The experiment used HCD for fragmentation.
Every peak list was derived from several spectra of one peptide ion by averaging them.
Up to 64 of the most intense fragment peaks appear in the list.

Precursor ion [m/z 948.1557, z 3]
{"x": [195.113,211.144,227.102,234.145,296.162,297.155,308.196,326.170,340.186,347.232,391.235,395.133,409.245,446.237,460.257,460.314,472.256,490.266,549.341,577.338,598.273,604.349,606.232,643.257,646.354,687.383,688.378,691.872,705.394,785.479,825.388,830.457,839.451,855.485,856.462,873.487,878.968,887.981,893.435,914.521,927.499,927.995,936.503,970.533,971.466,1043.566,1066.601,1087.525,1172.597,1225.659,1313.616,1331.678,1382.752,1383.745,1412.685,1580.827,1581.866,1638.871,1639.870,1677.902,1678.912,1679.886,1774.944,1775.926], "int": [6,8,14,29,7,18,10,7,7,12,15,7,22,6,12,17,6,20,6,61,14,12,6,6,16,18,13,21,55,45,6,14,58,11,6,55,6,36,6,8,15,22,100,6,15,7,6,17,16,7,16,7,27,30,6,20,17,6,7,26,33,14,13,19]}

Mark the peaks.
195.113 int PP, 211.144 int PL, 227.102 int EP, 234.145 y(2), 296.162 int PPT, 297.155 b(3)-H3PO4, 308.196 int PPL, 326.170 int PEV, 340.186 int PLE, 347.232 y(3), 395.133 b(3), 409.245 int PPLT, 460.257 int PAPPP, 460.314 y(4), 490.266 int PPPPT, 577.338 int PPLTPA, 598.273 int PLEEE, 604.349 b(6)-H3PO4, 691.872 y(12) 2+, 705.394 b(7)-H3PO4, 785.479 y(7), 830.457 y(15)-H2O 2+, 839.451 y(15) 2+, 873.487 b(9)-H3PO4, 878.968 y(16)-H2O 2+, 887.981 y(16) 2+, 914.521 y(8), 927.499 y(17)-H2O 2+, 927.995 y(17)-NH3 2+, 936.503 y(17) 2+, 970.533 b(10)-H3PO4, 971.466 b(9), 1043.566 y(9), 1172.597 y(10), 1382.752 y(12), 1383.745 y(12) isotope, 1580.827 y(14), 1677.902 y(15), 1678.912 y(15) isotope, 1774.944 y(16), 1775.926 y(16) isotope

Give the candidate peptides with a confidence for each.
NLS[+79.9663]PPLTPAPPPPTPLEEEPEVLLSK
ID confidence: high, 98%

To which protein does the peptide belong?
Rho GTPase-activating protein 31 (Arhgap31, A6X8Z5), residues 763 to 788.

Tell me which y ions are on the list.
y2, y3, y4, y7, y8, y9, y10, y12, y14, y15, y16 and y17.

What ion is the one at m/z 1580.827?
At m/z 1580.827 the ion is y(14), which denotes the last 14 residues (PTPLEEEPEVLLSK), charge 1+.